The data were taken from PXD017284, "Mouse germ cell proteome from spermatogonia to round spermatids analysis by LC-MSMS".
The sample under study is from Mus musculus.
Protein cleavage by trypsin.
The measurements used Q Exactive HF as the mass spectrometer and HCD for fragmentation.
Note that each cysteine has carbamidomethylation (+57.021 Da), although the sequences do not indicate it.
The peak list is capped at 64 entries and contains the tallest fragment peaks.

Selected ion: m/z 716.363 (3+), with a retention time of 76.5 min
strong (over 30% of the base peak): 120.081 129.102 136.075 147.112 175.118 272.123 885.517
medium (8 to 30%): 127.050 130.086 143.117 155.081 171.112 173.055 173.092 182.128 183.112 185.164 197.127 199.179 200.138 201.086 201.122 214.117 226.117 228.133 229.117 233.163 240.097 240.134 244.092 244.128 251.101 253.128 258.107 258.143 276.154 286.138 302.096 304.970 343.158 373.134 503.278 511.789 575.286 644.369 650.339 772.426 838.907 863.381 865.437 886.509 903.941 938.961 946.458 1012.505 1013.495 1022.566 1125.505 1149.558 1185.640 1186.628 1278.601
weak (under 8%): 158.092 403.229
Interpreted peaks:
- y1, 175.118
- y3, 403.229
- y5, 644.369
- y6, 772.426
- y7, 885.517
- y8, 1022.566
- y8^2+, 511.789
- y9, 1185.640
- b7, 863.381
- b9, 1125.505
- y1-NH3, 158.092
- y8-NH3^2+, 503.278
- b2-NH3, 240.134
- b2-H2O^2+, 120.081
- imm Y, 136.075
Interpretation: KQDYEQAVYHLQQLLDR
Confidence: 99%
Alternatives: n/a
Modified residues: none
Formula: C95H147N27O30
Matched intensity: 33%
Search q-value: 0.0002
Source protein: Tetratricopeptide repeat protein 21B (Ttc21b, Q0HA38)
Protein positions: 964-980
Organism: Mus musculus
Measured neutral mass: 2146.067 Da
Order not fixed by the main ion series: K1-A7, Q13-L14, L15-D16
Probable co-eluting peptide: GDVAEGDLIEHFSQFGAVEK, charge 3, m/z 716.68; its peaks: y1 147.112, b2 173.055, b3 272.123, y2 276.154, b4 343.158, y8 865.437, y9 1012.505, y10 1149.558, y11 1278.601